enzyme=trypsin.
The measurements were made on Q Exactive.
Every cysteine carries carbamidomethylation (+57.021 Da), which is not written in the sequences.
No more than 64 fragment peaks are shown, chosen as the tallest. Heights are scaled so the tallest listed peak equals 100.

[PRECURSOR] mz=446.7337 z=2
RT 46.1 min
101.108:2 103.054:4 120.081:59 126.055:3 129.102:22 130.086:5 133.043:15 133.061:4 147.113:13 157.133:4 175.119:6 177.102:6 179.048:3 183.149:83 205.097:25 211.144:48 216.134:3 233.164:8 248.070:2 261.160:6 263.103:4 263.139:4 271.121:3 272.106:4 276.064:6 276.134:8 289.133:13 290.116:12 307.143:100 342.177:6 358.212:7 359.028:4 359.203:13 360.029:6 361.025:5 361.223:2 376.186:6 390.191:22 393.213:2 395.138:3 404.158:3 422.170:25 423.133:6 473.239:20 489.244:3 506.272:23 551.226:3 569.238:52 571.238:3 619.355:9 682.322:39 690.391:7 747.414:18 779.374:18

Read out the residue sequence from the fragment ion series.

Given a precursor m/z of 446.7337 and a charge of 2+, the neutral mass equals 891.453 Da.

For the y series, read from the C-terminus and start from water plus a proton (19.018):
y1 147.113: +128.095 = K
y2 307.143: +160.030 = C(+57.02)
y3 422.170: +115.027 = D
y4 569.238: +147.068 = F
y5 682.322: +113.084 = L/I
y6 779.374: +97.052 = P
From the last y ion to the whole peptide (MH+): 113.09 = L/I

The peptide comes out as LPLFDCK, calculated mass 891.452 Da. Caveat: nothing in these steps tells L from I.

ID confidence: very high
Peaks accounted for:
immonium K 101.108
immonium F 120.081
y1-H2O 129.102
y1-NH3 130.086
immonium C(cam) 133.043
y1 147.113
a2 183.149
b2 211.144
int(LF-CO) 233.164
int(DC-CO) 248.070
int(LF) 261.160
int(FD) 263.103
int(DC) 276.064
y2-H2O 289.133
y2-NH3 290.116
y2 307.143
int(PLF) 358.212
int(LFD) 376.186
y6^2 390.191
y3-H2O 404.158
y3 422.170
int(FDC) 423.133
int(PLFD) 473.239
y4-H2O 551.226
y4 569.238
y5 682.322
y6 779.374